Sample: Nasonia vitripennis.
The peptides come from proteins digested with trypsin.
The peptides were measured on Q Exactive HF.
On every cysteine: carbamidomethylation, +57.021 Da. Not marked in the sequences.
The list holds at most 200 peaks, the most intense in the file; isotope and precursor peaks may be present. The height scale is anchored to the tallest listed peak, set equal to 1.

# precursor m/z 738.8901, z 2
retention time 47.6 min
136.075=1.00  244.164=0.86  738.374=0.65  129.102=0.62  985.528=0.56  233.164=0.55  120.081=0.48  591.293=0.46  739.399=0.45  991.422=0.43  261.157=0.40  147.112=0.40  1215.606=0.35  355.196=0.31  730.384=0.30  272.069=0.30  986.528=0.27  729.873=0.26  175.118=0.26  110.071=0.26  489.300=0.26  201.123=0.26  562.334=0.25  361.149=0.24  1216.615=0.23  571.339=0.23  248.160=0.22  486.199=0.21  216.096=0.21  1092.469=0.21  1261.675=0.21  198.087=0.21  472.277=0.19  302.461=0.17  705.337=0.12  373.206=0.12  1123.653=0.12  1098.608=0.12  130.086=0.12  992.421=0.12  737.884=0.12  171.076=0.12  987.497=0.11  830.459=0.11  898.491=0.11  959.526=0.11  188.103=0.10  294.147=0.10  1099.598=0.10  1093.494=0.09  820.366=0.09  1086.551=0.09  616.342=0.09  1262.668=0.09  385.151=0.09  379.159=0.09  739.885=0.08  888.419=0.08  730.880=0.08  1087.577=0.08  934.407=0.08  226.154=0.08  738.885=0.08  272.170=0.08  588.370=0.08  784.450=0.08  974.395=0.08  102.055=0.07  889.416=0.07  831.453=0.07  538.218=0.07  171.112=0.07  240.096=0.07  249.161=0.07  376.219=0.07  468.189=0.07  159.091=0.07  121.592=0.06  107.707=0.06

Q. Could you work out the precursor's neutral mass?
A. The value is 1475.766 Da, the product of (m/z − 1.00728) and 2.

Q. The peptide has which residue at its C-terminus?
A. K, lysine.

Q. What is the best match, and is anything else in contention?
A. QSYLSNNVVVEPK (confidence 0.99)

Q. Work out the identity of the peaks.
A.
y1: 147.112
y2: 244.164
y3: 373.206
y4: 472.277
y5: 571.339
y7: 784.450
y8: 898.491
y9: 985.528
y10: 1098.608
y11: 1261.675
b2: 216.096
b3: 379.159
y1-18: 129.102
y1-17: 130.086
y2-18: 226.154
y3-18: 355.196
b2-18: 198.087
b3-18: 361.149
b8-18: 888.419
b10-18: 1086.551
b11-18: 1215.606
a2: 188.103
prec-18^2+: 729.873
prec^2+: 738.885
internal LS: 201.123
immonium E: 102.055
immonium Y: 136.075
b8-18 iso1: 889.416
y9 iso1: 986.528
b11-18 iso1: 1216.615
y11 iso1: 1262.668

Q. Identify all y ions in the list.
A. y1, y2, y3, y4, y5, y7, y8, y9, y10 and y11.

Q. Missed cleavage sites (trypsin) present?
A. Missed cleavages: none.

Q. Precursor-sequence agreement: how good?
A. Error in ppm: +2.5 (calculated m/z 738.8883).